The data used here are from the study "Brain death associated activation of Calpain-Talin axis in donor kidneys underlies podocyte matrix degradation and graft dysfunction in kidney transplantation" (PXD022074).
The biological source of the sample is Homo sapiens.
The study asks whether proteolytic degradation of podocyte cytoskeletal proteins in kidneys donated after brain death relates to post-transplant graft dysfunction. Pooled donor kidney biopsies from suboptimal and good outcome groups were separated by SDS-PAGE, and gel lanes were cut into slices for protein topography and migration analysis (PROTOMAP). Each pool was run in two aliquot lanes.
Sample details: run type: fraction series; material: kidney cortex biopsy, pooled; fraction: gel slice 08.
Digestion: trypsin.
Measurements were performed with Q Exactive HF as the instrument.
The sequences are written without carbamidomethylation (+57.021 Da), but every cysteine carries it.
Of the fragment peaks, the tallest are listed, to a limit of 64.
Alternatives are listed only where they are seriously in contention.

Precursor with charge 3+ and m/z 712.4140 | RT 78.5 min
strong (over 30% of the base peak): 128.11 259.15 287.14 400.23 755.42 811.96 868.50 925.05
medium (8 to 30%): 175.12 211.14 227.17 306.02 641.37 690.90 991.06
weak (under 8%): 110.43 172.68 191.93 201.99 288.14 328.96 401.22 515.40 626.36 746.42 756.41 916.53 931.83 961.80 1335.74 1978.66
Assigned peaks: y(1) +R (175.12); y(5) (626.36); y(11)++ (641.37); y(12)++ +V (690.90); y(14)++ +LE (811.96); y(15)++ +L (868.50); y(16)++ +L (925.05); b(2) +[Delta:H(2)C(2)]-LM[Oxidation] (287.14); b(3) +L (400.23); b(6) +LLE (755.42); b(16)++ (916.53); y(13)-H2O++ (746.42); a(2) (259.15); internal LP (211.14); internal LL (227.17)
Possible sequences:
1) [Delta:H(2)C(2)]-LM[Oxidation]LLLEVISGERLPKPER	high
Calculated mass: 2134.2184 Da; Mass error: +0.8 ppm; Cleavages seen: 8 of 17; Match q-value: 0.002; Organism: Homo sapiens